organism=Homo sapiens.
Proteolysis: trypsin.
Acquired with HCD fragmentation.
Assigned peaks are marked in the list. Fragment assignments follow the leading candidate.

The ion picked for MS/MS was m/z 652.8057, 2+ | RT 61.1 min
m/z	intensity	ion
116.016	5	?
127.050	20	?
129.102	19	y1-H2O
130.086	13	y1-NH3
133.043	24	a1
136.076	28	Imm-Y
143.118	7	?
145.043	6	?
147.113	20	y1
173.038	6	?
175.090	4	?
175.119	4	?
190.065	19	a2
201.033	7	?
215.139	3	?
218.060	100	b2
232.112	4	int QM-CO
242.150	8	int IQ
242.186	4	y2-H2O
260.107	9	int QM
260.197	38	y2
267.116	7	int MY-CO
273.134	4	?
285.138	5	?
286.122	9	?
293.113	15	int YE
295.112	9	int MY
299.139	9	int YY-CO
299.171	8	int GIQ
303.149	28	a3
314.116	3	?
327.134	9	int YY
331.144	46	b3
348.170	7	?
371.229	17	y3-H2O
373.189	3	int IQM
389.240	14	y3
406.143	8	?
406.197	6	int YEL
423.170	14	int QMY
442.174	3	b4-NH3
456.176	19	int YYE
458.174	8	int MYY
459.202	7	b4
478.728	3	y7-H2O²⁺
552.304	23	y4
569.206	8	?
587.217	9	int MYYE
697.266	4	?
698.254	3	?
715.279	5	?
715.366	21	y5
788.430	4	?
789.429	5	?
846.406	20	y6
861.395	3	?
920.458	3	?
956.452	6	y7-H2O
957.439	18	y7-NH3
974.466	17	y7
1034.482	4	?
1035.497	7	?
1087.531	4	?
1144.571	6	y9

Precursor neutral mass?
1303.597 Da, which is the difference m/z − 1.00728 multiplied by 2.

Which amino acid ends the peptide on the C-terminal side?
K, lysine.

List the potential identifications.
1. C(+57.02)GIQMYYELK (confidence 99%)

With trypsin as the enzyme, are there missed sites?
No site was missed.